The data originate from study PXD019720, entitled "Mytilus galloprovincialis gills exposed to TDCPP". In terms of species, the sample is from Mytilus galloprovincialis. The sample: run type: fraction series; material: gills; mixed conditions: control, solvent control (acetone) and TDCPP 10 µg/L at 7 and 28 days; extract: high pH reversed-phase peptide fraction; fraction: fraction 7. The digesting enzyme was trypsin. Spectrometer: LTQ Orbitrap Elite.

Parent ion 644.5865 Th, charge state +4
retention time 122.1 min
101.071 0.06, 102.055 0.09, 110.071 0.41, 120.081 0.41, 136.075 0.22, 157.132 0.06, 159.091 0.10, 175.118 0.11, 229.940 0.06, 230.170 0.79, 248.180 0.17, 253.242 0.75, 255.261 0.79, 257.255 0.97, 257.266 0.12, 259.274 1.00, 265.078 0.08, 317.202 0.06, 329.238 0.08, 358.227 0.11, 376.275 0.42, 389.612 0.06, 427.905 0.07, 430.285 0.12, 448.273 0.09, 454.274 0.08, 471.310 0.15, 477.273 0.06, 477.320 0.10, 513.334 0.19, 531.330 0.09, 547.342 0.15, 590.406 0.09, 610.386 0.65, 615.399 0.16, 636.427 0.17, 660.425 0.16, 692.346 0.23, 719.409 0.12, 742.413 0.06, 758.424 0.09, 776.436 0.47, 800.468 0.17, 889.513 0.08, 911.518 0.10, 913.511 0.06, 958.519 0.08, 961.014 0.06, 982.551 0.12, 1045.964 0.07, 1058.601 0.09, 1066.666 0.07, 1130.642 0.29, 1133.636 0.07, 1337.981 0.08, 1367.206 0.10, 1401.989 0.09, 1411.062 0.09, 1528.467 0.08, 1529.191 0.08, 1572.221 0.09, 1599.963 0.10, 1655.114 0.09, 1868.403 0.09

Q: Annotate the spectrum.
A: y1 (376.28), y2 (513.33), y3 (610.39), y6 (911.52), y7 (982.55), b1 (317.20), b2 (430.29), b3 (531.33), b5 (719.41), b6 (776.44), b7 (889.51), b6-H2O (758.42), Imm-Q (101.07), Imm-E (102.06), Imm-H (110.07), Imm-W (159.09), tag ion (230.17)

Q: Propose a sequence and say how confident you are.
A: (+229.16)-SITTSGIEC(+57.02)QTWAATEPHK(+229.16) 0.99

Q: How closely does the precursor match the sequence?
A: Theoretical m/z = 644.5861, thus error = +0.6 ppm.